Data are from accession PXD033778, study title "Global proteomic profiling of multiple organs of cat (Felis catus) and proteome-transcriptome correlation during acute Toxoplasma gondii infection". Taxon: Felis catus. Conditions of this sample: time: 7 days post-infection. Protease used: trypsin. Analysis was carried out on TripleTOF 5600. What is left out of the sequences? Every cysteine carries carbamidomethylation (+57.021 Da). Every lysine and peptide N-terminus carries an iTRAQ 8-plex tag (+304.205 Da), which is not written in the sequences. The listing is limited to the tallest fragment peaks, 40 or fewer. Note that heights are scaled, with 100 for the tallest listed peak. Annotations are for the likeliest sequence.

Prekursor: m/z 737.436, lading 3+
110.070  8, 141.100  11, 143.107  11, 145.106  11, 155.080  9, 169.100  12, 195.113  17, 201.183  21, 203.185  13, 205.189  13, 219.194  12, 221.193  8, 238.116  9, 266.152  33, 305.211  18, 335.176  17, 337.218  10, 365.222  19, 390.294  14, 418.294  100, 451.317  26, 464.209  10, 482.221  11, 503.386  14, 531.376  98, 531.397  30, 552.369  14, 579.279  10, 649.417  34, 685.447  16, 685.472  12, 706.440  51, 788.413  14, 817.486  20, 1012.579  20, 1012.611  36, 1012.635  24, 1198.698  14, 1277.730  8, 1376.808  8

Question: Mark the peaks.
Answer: 155.08 [internal PG], 195.11 [internal PP], 266.15 [internal PPA], 305.21 [cleaved tag], 418.29 [b(1)], 451.32 [y(1)], 482.22 [internal PGPTE], 503.39 [a(2)], 531.38 [b(2)], 552.37 [y(2)], 579.28 [internal PGPTEP], 649.42 [y(3)], 685.45 [b(4)], 706.44 [y(4)], 817.49 [y(5)-NH3], 1012.61 [b(7)], 1198.70 [y(9)], 1277.73 [b(10)], 1376.81 [b(11)]

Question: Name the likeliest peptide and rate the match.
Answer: LLPGPTEPPAVQGPTK, probability 99%

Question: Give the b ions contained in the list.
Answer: b1, b2, b4, b7, b10 and b11.

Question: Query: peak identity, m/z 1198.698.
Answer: m/z 1198.698 is identified as y(9), representing the last 9 residues (PPAVQGPTK), charge 1+.